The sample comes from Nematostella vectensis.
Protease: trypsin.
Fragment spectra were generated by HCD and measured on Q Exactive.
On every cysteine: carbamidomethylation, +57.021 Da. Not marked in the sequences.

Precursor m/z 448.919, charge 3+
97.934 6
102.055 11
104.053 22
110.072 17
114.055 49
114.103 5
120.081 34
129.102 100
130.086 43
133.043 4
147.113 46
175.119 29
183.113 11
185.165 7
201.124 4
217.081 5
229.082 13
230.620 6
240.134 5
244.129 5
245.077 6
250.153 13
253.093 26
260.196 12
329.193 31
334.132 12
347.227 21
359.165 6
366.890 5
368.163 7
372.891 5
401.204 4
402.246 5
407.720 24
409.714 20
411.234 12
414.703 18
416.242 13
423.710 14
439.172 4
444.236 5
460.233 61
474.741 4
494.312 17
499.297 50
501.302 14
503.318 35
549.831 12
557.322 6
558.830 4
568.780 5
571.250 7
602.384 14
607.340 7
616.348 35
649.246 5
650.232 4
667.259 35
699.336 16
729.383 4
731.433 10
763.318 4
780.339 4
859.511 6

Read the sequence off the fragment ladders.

Precursor: m/z 448.919; charge: 3+; neutral mass: 1343.735 Da.

y series, reading in from the C-terminus, initial value water plus a proton (19.018):
y1 147.113: +128.095 = K
y2 260.196: +113.083 = L/I
y3 347.227: +87.031 = S
y? 503.318: +156.091 = a gap consistent with R, or G + V
y? 602.384: +99.066 = V
y? 731.433: +129.049 = E
y? 859.511: +128.078 = K
From the end of the y ladder to the whole peptide (MH+): 485.23 = a gap, left open

In the b series, reading runs from the N-terminus and begins at a proton (1.007):
b1 114.055: +113.048 = A with the terminal +42.01
b2 229.082: +115.027 = D

Across the two ladders, b 229.082 to the complement of y 859.511: 257.16 = a gap consistent with E + K, or R + T

These singly charged ions give only part of the sequence: (ac)-AD[257.16 Da]KEV[156.091 Da]SLK. Leu and Ile weigh the same, so both are written L.

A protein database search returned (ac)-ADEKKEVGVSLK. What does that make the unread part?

The gap of 257.16 is EK, calculated 257.138.
The gap of 156.091 is GV, calculated 156.090.
Total: 1343.730 Da calculated, 1343.735 Da from the precursor.

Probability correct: 99%
Assignments:
- y1-H2O, 129.102
- b1, 114.055
- y1, 147.113
- y1-NH3, 130.086
- y5, 503.318
- y11 2+, 616.348
- y3, 347.227
- y9 2+, 494.312
- y6, 602.384
- b2, 229.082
- y10-H2O 2+, 549.831
- y11 3+, 411.234
- y2, 260.196
- E immonium, 102.055
- y7, 731.433
- y11-H2O 2+, 607.340
- y8, 859.511
- int GVS, 244.129
- y10 3+, 372.891
- y10 2+, 558.830